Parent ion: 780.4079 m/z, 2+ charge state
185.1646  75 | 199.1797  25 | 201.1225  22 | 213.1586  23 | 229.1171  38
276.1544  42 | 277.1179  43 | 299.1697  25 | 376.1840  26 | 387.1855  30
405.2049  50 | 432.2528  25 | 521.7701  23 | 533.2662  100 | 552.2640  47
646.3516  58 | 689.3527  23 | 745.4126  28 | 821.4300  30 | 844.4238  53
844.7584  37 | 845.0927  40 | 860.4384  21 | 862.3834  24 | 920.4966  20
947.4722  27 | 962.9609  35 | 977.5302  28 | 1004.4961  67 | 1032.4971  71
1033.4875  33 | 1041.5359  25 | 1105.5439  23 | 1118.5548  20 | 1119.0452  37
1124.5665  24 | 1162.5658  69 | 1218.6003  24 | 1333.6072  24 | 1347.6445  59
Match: LVGGAGTGSDVLGAGNSK
Certainty: high
Mods: none | Molecular formula: C64H110N20O25 | Mass error: +3.9 ppm | Bonds covered: 10 of 17 | Residues whose order the peaks leave open: L1-V2, G3-A5, G13-A14, G15-K18
Peak annotations: 185.1646 is a2, 213.1586 is b2, 299.1697 is internal LGAG, 405.2049 is y4, 533.2662 is y6, 646.3516 is y7, 745.4126 is y8, 860.4384 is y9, 947.4722 is y10, 1004.4961 is y11, 1105.5439 is y12, 1162.5658 is y13, 1347.6445 is y16

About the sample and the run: The sample was taken from Rattus norvegicus. Sample details: material: beta cell line (insulinoma cells); extract: anti-FLAG co-immunoprecipitate, on-bead tryptic digest. Digestion was done with trypsin. Fragmentation: HCD; instrument: Q Exactive.